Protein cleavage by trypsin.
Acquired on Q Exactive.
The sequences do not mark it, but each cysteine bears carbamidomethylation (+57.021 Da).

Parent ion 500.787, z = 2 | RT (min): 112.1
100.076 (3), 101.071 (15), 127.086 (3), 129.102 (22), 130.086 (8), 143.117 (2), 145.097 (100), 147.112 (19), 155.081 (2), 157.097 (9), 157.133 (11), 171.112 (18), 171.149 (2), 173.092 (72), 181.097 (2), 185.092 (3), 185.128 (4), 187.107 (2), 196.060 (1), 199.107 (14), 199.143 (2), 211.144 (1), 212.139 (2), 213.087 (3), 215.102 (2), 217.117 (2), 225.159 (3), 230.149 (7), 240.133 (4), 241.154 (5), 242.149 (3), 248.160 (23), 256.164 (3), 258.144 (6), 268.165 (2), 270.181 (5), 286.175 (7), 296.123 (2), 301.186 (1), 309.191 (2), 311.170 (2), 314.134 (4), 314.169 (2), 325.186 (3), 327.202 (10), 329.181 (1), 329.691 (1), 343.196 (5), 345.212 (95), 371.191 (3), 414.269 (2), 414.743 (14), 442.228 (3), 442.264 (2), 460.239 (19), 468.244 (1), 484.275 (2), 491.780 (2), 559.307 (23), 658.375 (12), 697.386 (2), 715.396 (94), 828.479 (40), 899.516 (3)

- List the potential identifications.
  TAIGVVDPTK, probability 0.99

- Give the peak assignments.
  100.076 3 unknown
101.071 15 unknown
127.086 3 unknown
129.102 22 y1-H2O
130.086 8 y1-NH3
143.117 2 internal-IG-CO
145.097 100 a2
147.112 19 y1
155.081 2 b2-H2O
157.097 9 internal-GV
157.133 11 internal-AI-CO
171.112 18 internal-IG
171.149 2 internal-VV-CO
173.092 72 b2
181.097 2 internal-PT-H2O
185.092 3 internal-DP-CO
185.128 4 internal-AI
187.107 2 internal-VD-CO
196.060 1 unknown
199.107 14 internal-PT
199.143 2 internal-VV
211.144 1 unknown
212.139 2 unknown
213.087 3 internal-DP
215.102 2 internal-VD
217.117 2 unknown
225.159 3 unknown
230.149 7 y2-H2O
240.133 4 unknown
241.154 5 unknown
242.149 3 internal-AIG
248.160 23 y2
256.164 3 internal-GVV
258.144 6 unknown
268.165 2 b3-H2O
270.181 5 internal-IGV
286.175 7 b3
296.123 2 internal-DPT-H2O
301.186 1 unknown
309.191 2 unknown
311.170 2 unknown
314.134 4 internal-DPT
314.169 2 internal-VVD
325.186 3 b4-H2O
327.202 10 y3-H2O
329.181 1 unknown
329.691 1 y6++
343.196 5 b4
345.212 95 y3
371.191 3 internal-GVVD
414.269 2 a5
414.743 14 y8++
442.228 3 y4-H2O
442.264 2 b5
460.239 19 y4
468.244 1 unknown
484.275 2 unknown
491.780 2 parent-H2O++
559.307 23 y5
658.375 12 y6
697.386 2 y7-H2O
715.396 94 y7
828.479 40 y8
899.516 3 y9

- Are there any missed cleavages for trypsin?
  No, none.

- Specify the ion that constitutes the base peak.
  The ion a2 accounts for m/z 145.097: the first 2 residues (TA), charge 1+, minus CO.